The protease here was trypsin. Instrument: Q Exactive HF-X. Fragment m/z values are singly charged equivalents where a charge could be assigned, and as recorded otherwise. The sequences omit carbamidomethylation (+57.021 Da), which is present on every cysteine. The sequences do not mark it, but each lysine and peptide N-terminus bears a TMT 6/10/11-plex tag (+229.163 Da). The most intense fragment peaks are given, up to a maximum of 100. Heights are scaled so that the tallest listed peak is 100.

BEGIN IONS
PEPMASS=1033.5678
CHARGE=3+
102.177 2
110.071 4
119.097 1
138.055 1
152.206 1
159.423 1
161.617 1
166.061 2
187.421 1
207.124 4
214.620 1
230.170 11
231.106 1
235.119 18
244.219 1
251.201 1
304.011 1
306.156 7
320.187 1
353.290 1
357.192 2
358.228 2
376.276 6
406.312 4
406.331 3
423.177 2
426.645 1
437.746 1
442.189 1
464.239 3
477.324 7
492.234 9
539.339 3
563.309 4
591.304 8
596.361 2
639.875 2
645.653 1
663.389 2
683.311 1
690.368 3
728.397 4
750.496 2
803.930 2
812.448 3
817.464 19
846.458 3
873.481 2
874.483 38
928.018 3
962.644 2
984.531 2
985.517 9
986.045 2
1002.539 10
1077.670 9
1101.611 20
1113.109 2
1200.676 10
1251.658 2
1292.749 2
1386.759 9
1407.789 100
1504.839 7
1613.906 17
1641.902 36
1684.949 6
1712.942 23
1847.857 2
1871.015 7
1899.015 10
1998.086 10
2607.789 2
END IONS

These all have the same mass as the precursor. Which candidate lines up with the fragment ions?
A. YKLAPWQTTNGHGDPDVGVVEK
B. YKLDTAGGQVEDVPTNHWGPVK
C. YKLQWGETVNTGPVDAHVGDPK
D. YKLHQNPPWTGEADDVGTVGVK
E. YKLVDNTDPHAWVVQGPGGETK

YKLVDNTDPHAWVVQGPGGETK, choice E.

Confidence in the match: very high
Fragment annotation: 110.07 = imm(H); 207.12 = PH-28 internal; 230.17 = tag ion; 235.12 = PH internal; 306.16 = PHA internal; 357.19 = AWV internal; 376.28 = y1; 437.75 = y7^2; 477.32 = y2; 492.23 = PHAW internal; 539.34 = b5^2; 591.30 = PHAWV internal; 596.36 = b6^2; 663.39 = y4; 690.37 = PHAWVV internal; 750.50 = b2; 812.45 = b10-18^2; 817.46 = y6; 846.46 = y14^2; 874.48 = y7; 962.64 = b4; 984.53 = y8-18; 985.52 = y8-17; 1002.54 = y8; 1077.67 = b5; 1101.61 = y9; 1113.11 = b15^2; 1200.68 = y10; 1386.76 = y11; 1407.79 = b8; 1504.84 = b9; 1613.91 = a10; 1641.90 = b10; 1684.95 = a11; 1712.94 = b11; 1871.02 = a12; 1899.02 = b12; 1998.09 = b13